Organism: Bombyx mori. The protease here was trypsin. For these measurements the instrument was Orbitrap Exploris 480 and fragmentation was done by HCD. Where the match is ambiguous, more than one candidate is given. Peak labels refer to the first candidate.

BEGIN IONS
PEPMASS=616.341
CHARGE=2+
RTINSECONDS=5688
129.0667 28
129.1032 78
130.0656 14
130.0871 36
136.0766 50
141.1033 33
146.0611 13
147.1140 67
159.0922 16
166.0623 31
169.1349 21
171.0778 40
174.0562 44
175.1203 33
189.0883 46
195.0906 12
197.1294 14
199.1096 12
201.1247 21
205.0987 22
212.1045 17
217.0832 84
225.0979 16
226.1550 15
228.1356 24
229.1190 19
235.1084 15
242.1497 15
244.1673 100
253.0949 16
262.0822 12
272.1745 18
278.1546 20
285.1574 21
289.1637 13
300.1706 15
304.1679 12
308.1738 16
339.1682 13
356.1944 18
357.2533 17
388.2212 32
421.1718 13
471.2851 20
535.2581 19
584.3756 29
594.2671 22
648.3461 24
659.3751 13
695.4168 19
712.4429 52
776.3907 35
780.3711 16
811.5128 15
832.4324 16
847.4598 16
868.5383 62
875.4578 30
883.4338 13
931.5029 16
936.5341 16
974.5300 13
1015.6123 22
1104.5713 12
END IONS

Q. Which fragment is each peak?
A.
147.11  y1 +K
244.17  y2 +P
357.25  y3 +L
471.29  y4 +N
584.38  y5 +I
712.44  y6 +Q
811.51  y7 +V
868.54  y8 +G
1015.61  y9 +F
217.08  b2 +TD
421.17  b4 +FG
129.10  y1-H2O
130.09  y1-NH3
226.16  y2-H2O
695.42  y6-NH3
189.09  a2
285.16  int(GVQ)
304.17  int(FGV)
356.19  int(QIN)

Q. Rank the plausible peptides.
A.
1. TDFGVQINLPK (99%)

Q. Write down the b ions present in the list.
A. b2 and b4.

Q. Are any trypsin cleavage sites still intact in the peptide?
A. Count: 0.

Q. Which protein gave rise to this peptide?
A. K Homology domain-containing protein (A0A8R2QUL6), residues 1057 to 1067.

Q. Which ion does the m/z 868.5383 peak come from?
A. That's y8 at m/z 868.5383, in other words the last 8 residues (GVQINLPK), charge 1+.